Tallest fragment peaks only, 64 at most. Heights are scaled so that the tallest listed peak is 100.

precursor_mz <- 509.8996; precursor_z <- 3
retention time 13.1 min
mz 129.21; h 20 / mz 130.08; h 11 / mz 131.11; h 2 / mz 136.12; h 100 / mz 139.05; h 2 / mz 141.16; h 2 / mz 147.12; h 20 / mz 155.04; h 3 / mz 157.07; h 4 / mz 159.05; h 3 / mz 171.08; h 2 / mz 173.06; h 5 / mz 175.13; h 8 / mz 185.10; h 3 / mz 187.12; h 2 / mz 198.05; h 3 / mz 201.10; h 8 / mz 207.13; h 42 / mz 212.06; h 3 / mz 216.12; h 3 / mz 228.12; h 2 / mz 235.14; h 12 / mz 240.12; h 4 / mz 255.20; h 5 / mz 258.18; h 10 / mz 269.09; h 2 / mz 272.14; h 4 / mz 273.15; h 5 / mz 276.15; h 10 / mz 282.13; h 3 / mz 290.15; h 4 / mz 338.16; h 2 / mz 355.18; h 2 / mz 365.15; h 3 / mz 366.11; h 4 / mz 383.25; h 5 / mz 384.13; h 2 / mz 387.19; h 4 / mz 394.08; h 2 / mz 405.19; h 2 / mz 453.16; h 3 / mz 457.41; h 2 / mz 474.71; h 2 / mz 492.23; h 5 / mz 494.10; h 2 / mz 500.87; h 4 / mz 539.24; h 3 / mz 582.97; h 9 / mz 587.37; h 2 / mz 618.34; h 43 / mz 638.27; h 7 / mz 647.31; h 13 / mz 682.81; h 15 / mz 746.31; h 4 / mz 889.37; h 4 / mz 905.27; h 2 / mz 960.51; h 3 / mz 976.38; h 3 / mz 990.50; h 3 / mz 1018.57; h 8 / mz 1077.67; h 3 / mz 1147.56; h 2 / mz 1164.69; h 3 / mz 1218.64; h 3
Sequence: YAESTANRTEEEK
P(correct): 99%
PTMs: none; Chemical formula: C62H98N18O27; Calculated mass: 1526.6849 Da; Intensity explained: 52%; From protein: Pyruvate phosphate dikinase AMP/ATP-binding domain-containing protein (AB1Y20_016563, A0AB34IA73)
Identified fragments:
mz 129.21; h 20; id y1-H2O+ / mz 130.08; h 11; id unassigned / mz 131.11; h 2; id unassigned / mz 136.12; h 100; id Imm-Y / mz 139.05; h 2; id unassigned / mz 141.16; h 2; id unassigned / mz 147.12; h 20; id y1+ / mz 155.04; h 3; id unassigned / mz 157.07; h 4; id unassigned / mz 159.05; h 3; id unassigned / mz 171.08; h 2; id unassigned / mz 173.06; h 5; id unassigned / mz 175.13; h 8; id unassigned / mz 185.10; h 3; id unassigned / mz 187.12; h 2; id unassigned / mz 198.05; h 3; id unassigned / mz 201.10; h 8; id unassigned / mz 207.13; h 42; id a2+ / mz 212.06; h 3; id unassigned / mz 216.12; h 3; id unassigned / mz 228.12; h 2; id unassigned / mz 235.14; h 12; id b2+ / mz 240.12; h 4; id unassigned / mz 255.20; h 5; id unassigned / mz 258.18; h 10; id y2-H2O+ / mz 269.09; h 2; id unassigned / mz 272.14; h 4; id unassigned / mz 273.15; h 5; id unassigned / mz 276.15; h 10; id y2+ / mz 282.13; h 3; id unassigned / mz 290.15; h 4; id unassigned / mz 338.16; h 2; id unassigned / mz 355.18; h 2; id unassigned / mz 365.15; h 3; id unassigned / mz 366.11; h 4; id unassigned / mz 383.25; h 5; id unassigned / mz 384.13; h 2; id unassigned / mz 387.19; h 4; id unassigned / mz 394.08; h 2; id unassigned / mz 405.19; h 2; id y3+ / mz 453.16; h 3; id y7++ / mz 457.41; h 2; id unassigned / mz 474.71; h 2; id unassigned / mz 492.23; h 5; id unassigned / mz 494.10; h 2; id unassigned / mz 500.87; h 4; id unassigned / mz 539.24; h 3; id y9++ / mz 582.97; h 9; id y10++ / mz 587.37; h 2; id unassigned / mz 618.34; h 43; id unassigned / mz 638.27; h 7; id unassigned / mz 647.31; h 13; id y11++ / mz 682.81; h 15; id unassigned / mz 746.31; h 4; id unassigned / mz 889.37; h 4; id unassigned / mz 905.27; h 2; id unassigned / mz 960.51; h 3; id unassigned / mz 976.38; h 3; id unassigned / mz 990.50; h 3; id unassigned / mz 1018.57; h 8; id unassigned / mz 1077.67; h 3; id y9+ / mz 1147.56; h 2; id unassigned / mz 1164.69; h 3; id y10+ / mz 1218.64; h 3; id unassigned

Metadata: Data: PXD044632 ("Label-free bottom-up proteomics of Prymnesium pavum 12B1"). Source organism: Prymnesium parvum. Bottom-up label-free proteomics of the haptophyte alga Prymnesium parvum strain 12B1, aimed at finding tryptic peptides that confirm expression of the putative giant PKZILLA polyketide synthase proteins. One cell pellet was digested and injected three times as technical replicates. The protease here was trypsin. Recorded with HCD fragmentation (instrument: Orbitrap Fusion). MS2 resolution: low (0.5 m/z tolerance).